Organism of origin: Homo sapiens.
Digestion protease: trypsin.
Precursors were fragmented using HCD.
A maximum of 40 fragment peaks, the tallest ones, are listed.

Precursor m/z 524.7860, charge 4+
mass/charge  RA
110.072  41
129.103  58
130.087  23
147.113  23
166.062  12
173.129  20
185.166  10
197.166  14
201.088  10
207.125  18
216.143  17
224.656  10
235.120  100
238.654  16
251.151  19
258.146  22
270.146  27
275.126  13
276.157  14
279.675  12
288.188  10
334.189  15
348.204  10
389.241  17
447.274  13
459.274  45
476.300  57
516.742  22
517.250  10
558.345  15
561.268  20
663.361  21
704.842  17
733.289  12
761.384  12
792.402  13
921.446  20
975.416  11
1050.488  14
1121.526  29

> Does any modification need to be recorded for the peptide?
No, nothing to report.

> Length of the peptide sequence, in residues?
Peptide length = 18 residues.

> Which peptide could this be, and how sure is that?
KLPHVLSSIAEEEHHLEK
Est. probability: 99%
Next best: n/a

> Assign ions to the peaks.
internal-PH at 235.120, y1-H2O at 129.103, b4 at 476.300, b4-NH3 at 459.274, Imm-H at 110.072, y9 at 1121.526, y1-NH3 at 130.087, y1 at 147.113, y8-H2O++ at 516.742, y2-H2O at 258.146, y5 at 663.361, y9++ at 561.268, y7 at 921.446, internal-HL at 251.151, internal-PH-CO at 207.125, y12++ at 704.842, y3 at 389.241, b4++ at 238.654, internal-PHV at 334.189, b5-NH3 at 558.345, y2 at 276.157, y8 at 1050.488, y6 at 792.402, internal-LPHV at 447.274, internal-HH at 275.126, b5-NH3++ at 279.675, y13++ at 761.384, internal-AE at 201.088, b5++ at 288.188, internal-LPH at 348.204

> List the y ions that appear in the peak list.
y1, y2, y3, y5, y6, y7, y8, y9, y12 and y13.